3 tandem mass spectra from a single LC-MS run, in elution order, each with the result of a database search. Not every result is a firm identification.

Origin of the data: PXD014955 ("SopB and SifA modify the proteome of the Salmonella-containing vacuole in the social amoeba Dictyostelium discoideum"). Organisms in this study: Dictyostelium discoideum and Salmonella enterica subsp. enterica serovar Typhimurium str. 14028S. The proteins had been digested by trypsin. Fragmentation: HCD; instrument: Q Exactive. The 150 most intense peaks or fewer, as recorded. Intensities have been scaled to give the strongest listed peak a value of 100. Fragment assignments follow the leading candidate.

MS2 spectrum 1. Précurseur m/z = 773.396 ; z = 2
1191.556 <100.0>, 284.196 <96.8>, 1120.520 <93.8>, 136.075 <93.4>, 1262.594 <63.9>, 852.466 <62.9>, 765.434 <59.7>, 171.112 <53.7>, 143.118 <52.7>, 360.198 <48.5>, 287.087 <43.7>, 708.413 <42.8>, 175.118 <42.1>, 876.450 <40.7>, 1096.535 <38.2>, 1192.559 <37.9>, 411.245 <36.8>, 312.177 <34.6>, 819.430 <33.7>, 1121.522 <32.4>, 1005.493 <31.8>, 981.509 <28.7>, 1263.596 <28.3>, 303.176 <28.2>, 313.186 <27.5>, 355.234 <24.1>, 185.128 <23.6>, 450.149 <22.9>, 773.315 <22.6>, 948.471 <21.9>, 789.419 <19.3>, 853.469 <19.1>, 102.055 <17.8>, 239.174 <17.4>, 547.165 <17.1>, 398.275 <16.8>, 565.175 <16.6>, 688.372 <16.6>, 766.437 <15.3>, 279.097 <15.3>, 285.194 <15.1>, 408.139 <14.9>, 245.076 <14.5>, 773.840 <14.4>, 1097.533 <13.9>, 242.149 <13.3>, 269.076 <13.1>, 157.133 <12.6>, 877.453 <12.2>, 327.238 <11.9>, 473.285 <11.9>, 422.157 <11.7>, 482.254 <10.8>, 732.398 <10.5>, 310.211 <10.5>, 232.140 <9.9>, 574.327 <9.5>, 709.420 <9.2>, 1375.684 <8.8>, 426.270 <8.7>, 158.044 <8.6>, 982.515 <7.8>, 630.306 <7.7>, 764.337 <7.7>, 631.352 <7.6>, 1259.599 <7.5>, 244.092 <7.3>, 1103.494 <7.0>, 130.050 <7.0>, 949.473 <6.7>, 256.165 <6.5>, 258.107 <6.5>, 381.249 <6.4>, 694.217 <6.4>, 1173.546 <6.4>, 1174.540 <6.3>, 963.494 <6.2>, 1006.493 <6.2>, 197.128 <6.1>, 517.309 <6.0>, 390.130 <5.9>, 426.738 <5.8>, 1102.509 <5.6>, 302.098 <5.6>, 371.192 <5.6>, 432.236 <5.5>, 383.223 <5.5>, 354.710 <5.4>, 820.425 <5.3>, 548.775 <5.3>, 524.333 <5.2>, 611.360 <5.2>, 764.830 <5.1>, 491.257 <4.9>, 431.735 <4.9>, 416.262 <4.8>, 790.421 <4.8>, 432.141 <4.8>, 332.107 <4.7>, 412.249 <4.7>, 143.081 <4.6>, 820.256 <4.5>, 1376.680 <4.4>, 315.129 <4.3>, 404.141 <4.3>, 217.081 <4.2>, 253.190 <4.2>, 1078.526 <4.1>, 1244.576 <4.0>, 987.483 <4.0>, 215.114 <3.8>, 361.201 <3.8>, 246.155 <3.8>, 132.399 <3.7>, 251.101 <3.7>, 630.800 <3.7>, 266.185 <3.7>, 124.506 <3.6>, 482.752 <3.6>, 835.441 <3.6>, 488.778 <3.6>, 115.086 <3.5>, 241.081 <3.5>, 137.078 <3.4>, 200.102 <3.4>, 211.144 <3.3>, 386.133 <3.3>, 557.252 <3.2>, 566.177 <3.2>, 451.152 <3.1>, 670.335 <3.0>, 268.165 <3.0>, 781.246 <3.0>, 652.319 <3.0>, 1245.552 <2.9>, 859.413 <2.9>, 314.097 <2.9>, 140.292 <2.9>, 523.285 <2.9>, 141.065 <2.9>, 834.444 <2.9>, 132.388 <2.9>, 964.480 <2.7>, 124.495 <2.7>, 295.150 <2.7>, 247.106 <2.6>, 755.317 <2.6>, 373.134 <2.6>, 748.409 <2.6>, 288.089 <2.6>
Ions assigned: none made
Leading candidate: no reliable match

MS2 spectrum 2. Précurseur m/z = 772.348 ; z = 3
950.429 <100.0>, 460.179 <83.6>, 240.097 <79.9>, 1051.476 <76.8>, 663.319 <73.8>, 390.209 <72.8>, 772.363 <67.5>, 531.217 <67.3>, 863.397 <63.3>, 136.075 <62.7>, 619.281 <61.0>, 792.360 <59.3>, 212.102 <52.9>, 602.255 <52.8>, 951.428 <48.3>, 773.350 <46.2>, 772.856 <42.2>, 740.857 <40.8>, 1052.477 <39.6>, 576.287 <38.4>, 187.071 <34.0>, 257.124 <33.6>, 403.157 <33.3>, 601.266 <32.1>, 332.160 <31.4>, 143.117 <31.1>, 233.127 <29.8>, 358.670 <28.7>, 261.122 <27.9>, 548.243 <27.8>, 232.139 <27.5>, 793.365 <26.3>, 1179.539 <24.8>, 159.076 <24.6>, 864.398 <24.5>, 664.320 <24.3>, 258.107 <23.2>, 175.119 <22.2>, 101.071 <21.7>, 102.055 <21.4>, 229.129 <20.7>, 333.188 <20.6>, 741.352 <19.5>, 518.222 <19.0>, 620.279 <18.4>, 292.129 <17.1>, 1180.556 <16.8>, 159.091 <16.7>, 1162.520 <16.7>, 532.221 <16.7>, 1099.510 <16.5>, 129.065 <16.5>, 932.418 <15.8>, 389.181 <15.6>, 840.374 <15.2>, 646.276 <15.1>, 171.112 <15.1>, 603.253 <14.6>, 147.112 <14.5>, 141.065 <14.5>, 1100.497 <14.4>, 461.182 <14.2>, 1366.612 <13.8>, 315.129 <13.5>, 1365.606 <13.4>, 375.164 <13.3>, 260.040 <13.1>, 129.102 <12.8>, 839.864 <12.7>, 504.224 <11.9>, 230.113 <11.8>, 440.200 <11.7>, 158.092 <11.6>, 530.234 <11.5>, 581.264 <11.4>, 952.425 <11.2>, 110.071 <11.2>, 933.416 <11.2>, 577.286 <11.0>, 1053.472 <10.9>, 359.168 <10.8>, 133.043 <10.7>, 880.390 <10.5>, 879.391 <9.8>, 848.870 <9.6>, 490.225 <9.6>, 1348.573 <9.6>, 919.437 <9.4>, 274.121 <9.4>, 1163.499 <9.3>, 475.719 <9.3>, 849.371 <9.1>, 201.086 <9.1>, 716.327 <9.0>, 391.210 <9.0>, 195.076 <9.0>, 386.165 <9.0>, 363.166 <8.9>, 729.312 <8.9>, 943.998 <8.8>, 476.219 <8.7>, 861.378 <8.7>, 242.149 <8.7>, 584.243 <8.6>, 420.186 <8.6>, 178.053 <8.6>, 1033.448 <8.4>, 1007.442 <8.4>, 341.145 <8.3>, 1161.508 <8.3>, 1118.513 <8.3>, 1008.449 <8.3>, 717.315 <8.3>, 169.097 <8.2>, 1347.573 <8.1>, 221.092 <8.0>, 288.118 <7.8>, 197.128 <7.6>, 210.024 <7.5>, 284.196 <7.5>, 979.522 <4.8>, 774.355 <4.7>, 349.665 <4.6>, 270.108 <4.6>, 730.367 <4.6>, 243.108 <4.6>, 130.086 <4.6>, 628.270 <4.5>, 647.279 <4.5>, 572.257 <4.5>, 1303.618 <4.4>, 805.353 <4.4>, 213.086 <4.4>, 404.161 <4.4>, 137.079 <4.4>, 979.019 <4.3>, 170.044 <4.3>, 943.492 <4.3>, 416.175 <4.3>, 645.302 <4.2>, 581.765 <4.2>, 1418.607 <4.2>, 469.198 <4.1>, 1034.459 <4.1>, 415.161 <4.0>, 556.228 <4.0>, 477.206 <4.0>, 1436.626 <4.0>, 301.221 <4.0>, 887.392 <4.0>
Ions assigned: 101.07 (immonium Q) | 102.06 (immonium E) | 129.07 (internal GA) | 136.08 (immonium Y) | 137.08 (immonium Y iso1) | 141.07 (internal SA-H2O) | 158.09 (a1) | 159.08 (internal SA) | 159.09 (immonium W) | 169.10 (internal AP) | 175.12 (y1) | 187.07 (internal GE) | 201.09 (internal AE) | 212.10 (internal QT-H2O) | 221.09 (internal YG) | 229.13 (a2) | 230.11 (internal QT) | 232.14 (y2) | 233.13 (internal PY-CO) | 240.10 (b2-NH3) | 257.12 (b2) | 258.11 (internal EQ) | 261.12 (internal PY) | 270.11 (internal SAE-H2O) | 288.12 (internal SAE) | 292.13 (internal AYG) | 315.13 (internal GEQ) | 332.16 (y6++) | 333.19 (y3) | 363.17 (internal AYGA) | 386.17 (internal AGEQ) | 389.18 (internal PYAG) | 390.21 (y4) | 391.21 (y4 iso1) | 403.16 (b3-NH3) | 404.16 (b3-NH3 iso1) | 416.18 (internal GEQT) | 420.19 (b3) | 460.18 (b4-NH3) | 461.18 (b4-NH3 iso1) | 475.72 (y9++) | 476.22 (y9++ iso1) | 477.21 (b4) | 518.22 (internal PYAGE) | 530.23 (b5-H2O) | 531.22 (b5-NH3) | 532.22 (b5-NH3 iso1) | 548.24 (b5) | 576.29 (y5) | 577.29 (y5 iso1) | 581.26 (y11-H2O++) | 581.77 (y11-H2O++ iso1) | 601.27 (b6-H2O) | 602.26 (b6-NH3) | 603.25 (b6-NH3 iso1) | 619.28 (b6) | 620.28 (b6 iso1) | 645.30 (y6-H2O) | 646.28 (y12-NH3++) | 663.32 (y6) | 664.32 (y6 iso1) | 716.33 (b7) | 792.36 (y7) | 793.37 (y7 iso1) | 839.86 (y16-H2O++) | 840.37 (y16-NH3++) | 848.87 (y16++) | 849.37 (y16++ iso1) | 861.38 (b8-H2O) | 863.40 (y8) | 864.40 (y8 iso1) | 879.39 (b8) | 880.39 (b8 iso1) | 932.42 (b9-H2O) | 933.42 (b9-H2O iso1) | 950.43 (b9) | 951.43 (b9 iso1) | 952.43 (b9 iso2) | 1007.44 (b10) | 1008.45 (b10 iso1) | 1051.48 (y10) | 1052.48 (y10 iso1) | 1053.47 (y10 iso2) | 1161.51 (y11-H2O) | 1162.52 (y11-NH3) | 1179.54 (y11) | 1347.57 (b13-H2O) | 1348.57 (b13-NH3) | 1365.61 (b13) | 1366.61 (b13 iso1) | 1418.61 (y14-H2O) | 1436.63 (y14)
Leading candidate: (cam)-QAYGAAPYAGEQTSAESWGTGR
Confidence: very low
Runners-up: n/a

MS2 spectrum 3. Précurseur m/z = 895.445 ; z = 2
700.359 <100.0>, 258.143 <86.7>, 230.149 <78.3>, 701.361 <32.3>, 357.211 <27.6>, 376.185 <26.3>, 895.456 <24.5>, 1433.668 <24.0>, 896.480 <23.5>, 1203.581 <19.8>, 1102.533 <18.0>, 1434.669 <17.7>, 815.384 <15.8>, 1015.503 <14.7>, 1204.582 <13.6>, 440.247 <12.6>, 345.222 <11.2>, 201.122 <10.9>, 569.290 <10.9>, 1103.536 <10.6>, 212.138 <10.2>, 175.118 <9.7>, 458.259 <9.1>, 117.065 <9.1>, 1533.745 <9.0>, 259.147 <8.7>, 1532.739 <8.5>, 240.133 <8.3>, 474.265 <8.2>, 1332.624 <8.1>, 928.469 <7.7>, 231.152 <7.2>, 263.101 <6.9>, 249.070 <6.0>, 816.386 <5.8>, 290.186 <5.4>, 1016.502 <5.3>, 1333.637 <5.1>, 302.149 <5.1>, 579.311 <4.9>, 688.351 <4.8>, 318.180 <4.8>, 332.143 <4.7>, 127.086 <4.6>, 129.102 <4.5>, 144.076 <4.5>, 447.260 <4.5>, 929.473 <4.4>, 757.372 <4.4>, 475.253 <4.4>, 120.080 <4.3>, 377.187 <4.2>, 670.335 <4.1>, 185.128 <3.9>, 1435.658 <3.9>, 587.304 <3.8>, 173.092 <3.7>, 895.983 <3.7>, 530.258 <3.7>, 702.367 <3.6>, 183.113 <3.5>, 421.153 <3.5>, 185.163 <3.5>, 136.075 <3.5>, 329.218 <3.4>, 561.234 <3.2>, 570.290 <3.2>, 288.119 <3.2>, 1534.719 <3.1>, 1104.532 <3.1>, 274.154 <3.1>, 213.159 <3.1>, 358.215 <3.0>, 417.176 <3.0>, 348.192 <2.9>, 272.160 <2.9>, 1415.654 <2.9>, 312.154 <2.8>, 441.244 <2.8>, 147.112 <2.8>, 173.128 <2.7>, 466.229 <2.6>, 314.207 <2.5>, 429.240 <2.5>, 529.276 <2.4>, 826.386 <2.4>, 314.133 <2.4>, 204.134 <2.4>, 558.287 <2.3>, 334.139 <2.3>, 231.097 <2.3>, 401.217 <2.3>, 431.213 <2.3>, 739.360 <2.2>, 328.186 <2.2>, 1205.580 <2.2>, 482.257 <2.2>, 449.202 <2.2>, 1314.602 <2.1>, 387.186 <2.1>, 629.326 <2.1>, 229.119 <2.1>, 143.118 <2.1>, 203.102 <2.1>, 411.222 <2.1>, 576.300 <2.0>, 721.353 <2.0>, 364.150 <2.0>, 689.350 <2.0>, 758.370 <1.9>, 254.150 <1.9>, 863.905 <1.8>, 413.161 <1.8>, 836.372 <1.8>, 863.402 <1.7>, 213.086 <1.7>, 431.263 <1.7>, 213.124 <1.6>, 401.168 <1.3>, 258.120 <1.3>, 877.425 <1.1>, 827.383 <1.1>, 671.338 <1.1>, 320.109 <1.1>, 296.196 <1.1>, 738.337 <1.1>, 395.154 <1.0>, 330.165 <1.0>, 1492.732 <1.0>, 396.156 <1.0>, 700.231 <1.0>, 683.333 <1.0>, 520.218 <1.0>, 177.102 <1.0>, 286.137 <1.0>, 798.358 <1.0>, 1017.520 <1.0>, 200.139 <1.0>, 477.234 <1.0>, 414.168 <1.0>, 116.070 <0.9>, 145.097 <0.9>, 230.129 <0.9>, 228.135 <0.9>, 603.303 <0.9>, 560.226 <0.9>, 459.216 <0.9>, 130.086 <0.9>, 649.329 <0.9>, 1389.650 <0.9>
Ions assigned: 117.07 (a1) | 173.13 (internal VT-CO) | 175.12 (y1) | 183.11 (internal VT-H2O) | 185.16 (internal LV-CO) | 201.12 (internal VT) | 203.10 (internal TE-CO) | 213.09 (internal DP) | 213.16 (internal LV) | 229.12 (internal LD) | 230.15 (a2) | 231.10 (internal TE) | 231.15 (a2 iso1) | 240.13 (b2-H2O) | 258.14 (b2) | 259.15 (b2 iso1) | 296.20 (internal LVT-H2O) | 312.15 (internal VTE-H2O) | 314.13 (internal TET-H2O) | 314.21 (internal LVT) | 329.22 (a3) | 330.17 (internal VTE) | 332.14 (internal TET) | 345.22 (y3) | 357.21 (b3) | 358.22 (b3 iso1) | 431.21 (internal VTET) | 440.25 (b4-H2O) | 458.26 (b4) | 474.27 (y4) | 569.29 (b5-H2O) | 570.29 (b5-H2O iso1) | 587.30 (b5) | 603.30 (y5) | 670.34 (b6-H2O) | 671.34 (b6-H2O iso1) | 683.33 (y6-NH3) | 688.35 (b6) | 689.35 (b6 iso1) | 700.36 (y6) | 701.36 (y6 iso1) | 702.37 (y6 iso2) | 757.37 (b7-H2O) | 758.37 (b7-H2O iso1) | 798.36 (y7-NH3) | 815.38 (y7) | 816.39 (y7 iso1) | 928.47 (y8) | 929.47 (y8 iso1) | 1015.50 (y9) | 1016.50 (y9 iso1) | 1102.53 (y10) | 1103.54 (y10 iso1) | 1104.53 (y10 iso2) | 1203.58 (y11) | 1204.58 (y11 iso1) | 1205.58 (y11 iso2) | 1314.60 (y12-H2O) | 1332.62 (y12) | 1333.64 (y12 iso1) | 1415.65 (y13-H2O) | 1433.67 (y13) | 1434.67 (y13 iso1) | 1532.74 (y14) | 1533.75 (y14 iso1)
Leading candidate: (cam)-SLVTETSSLDPEEGIR
Confidence: medium
Runners-up: n/a